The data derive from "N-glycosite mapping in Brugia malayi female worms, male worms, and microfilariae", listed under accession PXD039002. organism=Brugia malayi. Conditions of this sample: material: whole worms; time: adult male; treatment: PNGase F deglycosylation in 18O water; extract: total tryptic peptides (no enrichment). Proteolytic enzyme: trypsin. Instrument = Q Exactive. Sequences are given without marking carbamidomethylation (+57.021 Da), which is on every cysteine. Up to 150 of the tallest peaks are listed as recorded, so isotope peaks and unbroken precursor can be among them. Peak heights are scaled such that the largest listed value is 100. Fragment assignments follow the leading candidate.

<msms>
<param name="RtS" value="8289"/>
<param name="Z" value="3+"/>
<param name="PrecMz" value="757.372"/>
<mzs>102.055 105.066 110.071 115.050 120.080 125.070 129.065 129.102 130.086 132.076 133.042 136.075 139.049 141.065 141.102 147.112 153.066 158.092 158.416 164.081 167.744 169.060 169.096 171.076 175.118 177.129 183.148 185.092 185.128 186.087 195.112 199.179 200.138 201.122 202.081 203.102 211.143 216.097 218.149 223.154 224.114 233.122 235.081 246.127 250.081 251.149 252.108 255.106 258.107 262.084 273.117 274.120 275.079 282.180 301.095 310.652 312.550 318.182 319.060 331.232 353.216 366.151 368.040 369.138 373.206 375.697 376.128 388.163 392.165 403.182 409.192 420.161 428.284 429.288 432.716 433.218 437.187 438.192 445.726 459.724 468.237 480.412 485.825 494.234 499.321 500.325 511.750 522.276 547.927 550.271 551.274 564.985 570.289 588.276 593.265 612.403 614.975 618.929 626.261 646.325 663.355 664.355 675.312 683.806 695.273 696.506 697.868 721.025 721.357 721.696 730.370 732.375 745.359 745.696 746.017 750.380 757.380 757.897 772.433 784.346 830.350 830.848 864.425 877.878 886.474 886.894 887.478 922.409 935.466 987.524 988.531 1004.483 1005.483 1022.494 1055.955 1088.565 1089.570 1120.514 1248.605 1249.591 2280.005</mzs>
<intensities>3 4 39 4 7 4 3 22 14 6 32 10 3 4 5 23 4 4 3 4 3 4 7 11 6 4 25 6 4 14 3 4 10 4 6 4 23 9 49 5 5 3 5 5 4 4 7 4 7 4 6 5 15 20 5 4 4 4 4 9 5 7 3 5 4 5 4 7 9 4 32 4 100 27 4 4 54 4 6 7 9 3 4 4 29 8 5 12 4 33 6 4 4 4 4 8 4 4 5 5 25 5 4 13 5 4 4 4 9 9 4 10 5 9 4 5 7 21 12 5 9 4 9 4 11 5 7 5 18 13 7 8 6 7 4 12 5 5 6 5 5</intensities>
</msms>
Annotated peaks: 147.112 (y_1); 218.149 (y_2); 331.232 (y_3); 428.284 (y_4); 499.321 (y_5); 612.403 (y_6); 772.433 (y_7); 886.474 (y_8); 987.524 (y_9); 1088.565 (y_10); 1248.605 (y_11); 186.087 (b_2); 437.187 (b_4); 550.271 (b_5); 663.355 (b_6); 750.380 (b_7); 375.697 (b_7^2); 864.425 (b_8); 432.716 (b_8^2); 935.466 (b_9); 468.237 (b_9^2); 1022.494 (b_10); 511.750 (b_10^2); 129.102 (y_1-H2O); 130.086 (y_1-NH3); 200.138 (y_2-H2O); 201.122 (y_2-NH3); 169.060 (b_2-NH3); 420.161 (b_4-NH3); 646.325 (b_6-NH3); 732.375 (b_7-H2O); 459.724 (b_9-NH3^2); 1004.483 (b_10-H2O); 683.806 (b_13-H2O^2); 877.878 (b_16-NH3^2); 158.092 (a_2); 409.192 (a_4); 522.276 (a_5); 141.102 (int AP-CO); 169.096 (int AP); 183.148 (int PL-CO); 185.092 (int TT-H2O); 185.128 (int LA); 202.081 (int SN); 203.102 (int TT); 211.143 (int PL); 216.097 (int TN); 223.154 (int HI-CO); 224.114 (int NH-CO); 246.127 (int CL-CO); 251.149 (int HI); 252.108 (int NH); 255.106 (int SNA-H2O); 262.084 (int CT); 273.117 (int SNA); 274.120 (int CL); 275.079 (int NC); 282.180 (int LAP); 353.216 (int APLA); 366.151 (int NNH); 376.128 (int TNC); 388.163 (int NCL); 110.071 (Imm-H); 133.042 (Imm-C(cam)); 429.288 (y_4 M+1); 433.218 (b_8^2 M+1); 438.192 (b_4 M+1); 500.325 (y_5 M+1); 551.274 (b_5 M+1); 664.355 (b_6 M+1); 887.478 (y_8 M+1); 988.531 (y_9 M+1); 1005.483 (b_10-H2O M+1); 1089.570 (y_10 M+1)
Best match: ANNHIISNASCTTNCLAPLAK, 99%
Molecular formula: C93H156N30O32S2
Matched intensity: 74%
Bonds covered: 18 of 20
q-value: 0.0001